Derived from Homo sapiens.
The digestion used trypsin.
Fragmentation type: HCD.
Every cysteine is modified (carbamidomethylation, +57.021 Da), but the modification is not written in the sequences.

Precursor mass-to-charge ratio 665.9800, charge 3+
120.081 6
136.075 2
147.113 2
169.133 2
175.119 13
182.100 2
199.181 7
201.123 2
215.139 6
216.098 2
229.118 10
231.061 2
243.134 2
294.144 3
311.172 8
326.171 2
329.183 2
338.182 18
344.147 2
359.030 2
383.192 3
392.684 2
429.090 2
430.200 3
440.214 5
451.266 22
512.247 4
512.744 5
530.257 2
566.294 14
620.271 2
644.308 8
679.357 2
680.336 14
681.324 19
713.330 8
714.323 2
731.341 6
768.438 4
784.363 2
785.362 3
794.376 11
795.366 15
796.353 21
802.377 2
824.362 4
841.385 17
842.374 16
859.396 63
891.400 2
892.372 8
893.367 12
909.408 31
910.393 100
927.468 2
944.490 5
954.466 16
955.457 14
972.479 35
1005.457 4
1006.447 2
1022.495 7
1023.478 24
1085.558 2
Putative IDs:
* NPVEGFSAGLIDDNDLYR with an M+1 precursor: 0.90
Modifications: none; Formula: C87H131N23O31; Calculated monoisotopic mass: 1993.9381 Da; Bonds covered: 14 of 17; Neutral mass: 1994.918 Da (M+1 peak)
Peak identities: 120.081 is imm(F) | 136.075 is imm(Y) | 175.119 is y1 | 201.123 is internal VE-CO | 216.098 is internal SAG | 229.118 is internal VE | 231.061 is internal DD | 294.144 is b3-NH3 | 311.172 is b3 | 326.171 is internal PVE | 329.183 is internal SAGL | 338.182 is y2 | 344.147 is internal IDD | 383.192 is internal PVEG | 440.214 is b4 | 451.266 is y3 | 512.247 is y8^2+ | 512.744 is y8^2+ 13C | 566.294 is y4 | 644.308 is b6 | 680.336 is y5 | 713.330 is b7-H2O | 731.341 is b7 | 784.363 is b8-H2O | 785.362 is b8-H2O 13C | 795.366 is y6 | 802.377 is b8 | 841.385 is b9-H2O | 842.374 is b9-NH3 | 859.396 is b9 | 892.372 is y7-H2O | 893.367 is y7-NH3 | 910.393 is y7 | 944.490 is a10 | 954.466 is b10-H2O | 955.457 is b10-NH3 | 972.479 is b10 | 1005.457 is y8-H2O | 1006.447 is y8-NH3 | 1023.478 is y8 | 1085.558 is b11